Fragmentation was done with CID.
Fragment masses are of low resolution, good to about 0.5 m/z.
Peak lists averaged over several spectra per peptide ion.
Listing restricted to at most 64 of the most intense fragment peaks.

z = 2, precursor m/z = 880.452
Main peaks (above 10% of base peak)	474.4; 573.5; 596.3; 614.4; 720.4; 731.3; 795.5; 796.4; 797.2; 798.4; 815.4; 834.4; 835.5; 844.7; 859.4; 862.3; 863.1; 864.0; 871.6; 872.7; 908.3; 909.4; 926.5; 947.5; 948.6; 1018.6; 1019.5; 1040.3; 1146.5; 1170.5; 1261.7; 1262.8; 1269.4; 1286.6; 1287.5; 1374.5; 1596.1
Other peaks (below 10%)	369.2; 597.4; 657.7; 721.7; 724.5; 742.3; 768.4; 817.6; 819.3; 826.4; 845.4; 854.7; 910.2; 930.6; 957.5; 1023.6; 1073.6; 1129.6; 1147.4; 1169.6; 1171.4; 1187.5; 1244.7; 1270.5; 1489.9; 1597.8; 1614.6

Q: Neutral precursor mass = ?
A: Computed: 1758.889 Da. Method: (m/z − 1.00728) × 2.

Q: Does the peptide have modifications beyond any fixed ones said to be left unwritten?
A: No modifications to list.

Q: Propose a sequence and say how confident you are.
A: QAADLDQAINFVNNVK
Conf.: secure, 99%
Alternative assignments: n/a

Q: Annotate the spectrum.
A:
m/z 834.4: y(7)
m/z 871.6: precursor-H2O²⁺
m/z 796.4: b(8)-NH3
m/z 474.4: y(4) or y(8)²⁺
m/z 947.5: y(8)
m/z 1261.7: y(11)
m/z 1018.6: y(9)
m/z 720.4: y(6)
m/z 835.5: y(7) iso1
m/z 1146.5: y(10)
m/z 1170.5: b(11)-NH3
m/z 909.4: b(9)-NH3
m/z 926.5: b(9)
m/z 948.6: y(8) iso1
m/z 1286.6: b(12)
m/z 1287.5: b(12) iso1
m/z 1262.8: y(11) iso1
m/z 1019.5: y(9) iso1
m/z 596.3: b(6)-H2O
m/z 614.4: b(6)
m/z 1171.4: b(11)-NH3 iso1
m/z 1147.4: y(10) iso1
m/z 1187.5: b(11)
m/z 1244.7: y(11)-NH3
m/z 724.5: b(7)-H2O
m/z 1129.6: y(10)-NH3
m/z 369.2: b(4)-NH3
m/z 1023.6: b(10)-NH3
m/z 1489.9: y(13)
m/z 930.6: y(8)-NH3
m/z 1169.6: b(11)-H2O
m/z 742.3: b(7)